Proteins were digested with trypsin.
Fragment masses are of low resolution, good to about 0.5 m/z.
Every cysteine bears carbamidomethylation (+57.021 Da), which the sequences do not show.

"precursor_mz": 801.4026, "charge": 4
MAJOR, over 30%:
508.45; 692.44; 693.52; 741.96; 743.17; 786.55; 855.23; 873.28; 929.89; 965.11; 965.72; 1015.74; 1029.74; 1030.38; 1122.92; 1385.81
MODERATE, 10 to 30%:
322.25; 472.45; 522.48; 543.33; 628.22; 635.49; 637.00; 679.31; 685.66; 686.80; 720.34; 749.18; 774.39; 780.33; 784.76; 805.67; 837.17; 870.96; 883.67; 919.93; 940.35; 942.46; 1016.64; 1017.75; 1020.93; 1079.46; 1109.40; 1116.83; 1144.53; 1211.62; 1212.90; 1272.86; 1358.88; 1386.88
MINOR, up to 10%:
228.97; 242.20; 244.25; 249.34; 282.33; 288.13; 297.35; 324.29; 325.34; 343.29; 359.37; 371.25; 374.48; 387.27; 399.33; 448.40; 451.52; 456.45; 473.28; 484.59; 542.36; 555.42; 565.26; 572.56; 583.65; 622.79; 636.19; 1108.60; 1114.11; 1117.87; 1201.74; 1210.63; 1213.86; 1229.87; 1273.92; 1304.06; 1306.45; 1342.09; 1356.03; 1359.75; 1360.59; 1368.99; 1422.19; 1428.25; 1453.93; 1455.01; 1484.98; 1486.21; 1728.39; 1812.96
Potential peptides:
* NLTEDNSQNQDVIAKMEEQGLADASLLKK (confidence 90%)
Theoretical neutral mass: 3201.5823 Da; Error: -0.3 ppm; Bond coverage: 5 of 28; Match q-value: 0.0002; Measured neutral mass: 3201.581 Da; Order not fixed by the main ion series: N1-Q10, D11-V12, I13-E17, E18-Q19, L21-K29
Marked peaks:
| m/z | ion |
|---|---|
| 1122.92 | b20^2 |
| 965.72 | b17^2 |
| 1015.74 | y10 |
| 508.45 | y10^2 |
| 774.39 | b7 or y7 |
| 637.00 | y12^2 |
| 1272.86 | y12 or b23^2 |
| 1144.53 | b10 |
| 1358.88 | b12 |
| 1359.75 | b12 M+1 |
| 371.25 | y3-NH3 |
| 1114.11 | b20-H2O^2 |
| 555.42 | b5-H2O |